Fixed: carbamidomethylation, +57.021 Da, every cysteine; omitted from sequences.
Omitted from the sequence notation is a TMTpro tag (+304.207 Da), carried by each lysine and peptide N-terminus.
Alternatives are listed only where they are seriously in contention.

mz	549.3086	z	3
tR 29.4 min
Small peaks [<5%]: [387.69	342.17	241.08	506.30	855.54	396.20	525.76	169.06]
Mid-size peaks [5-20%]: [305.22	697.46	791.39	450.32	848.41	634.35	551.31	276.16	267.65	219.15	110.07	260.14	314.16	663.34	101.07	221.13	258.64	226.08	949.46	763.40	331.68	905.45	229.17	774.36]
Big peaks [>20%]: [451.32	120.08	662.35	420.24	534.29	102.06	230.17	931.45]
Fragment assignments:
101.07,Q immonium
102.06,E immonium
120.08,F immonium
305.22,intact tag
420.24,b1
451.32,y1
506.30,a2
534.29,b2
634.35,a3
662.35,b3
697.46,y3
763.40,a4
774.36,b4-NH3
791.39,b4
848.41,b5
855.54,y5
931.45,b6-H2O
949.46,b6
ID: DNQEGTFVK
Reliability: very high
Modifications: only the fixed ones
Formula: C60[13C]14H118N14[15N]4O23
Monoisotopic mass: 1644.8968 Da
Error: +4.3 ppm
Cleavages seen: 7 of 8
Organism: Mus musculus
Observed mass: 1644.904 Da

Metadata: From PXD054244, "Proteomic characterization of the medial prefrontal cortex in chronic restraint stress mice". The sample is from Mus musculus. Sample conditions: material: medial prefrontal cortex. The peptides result from digestion with trypsin. Measurements were performed with Orbitrap Fusion Lumos as the instrument.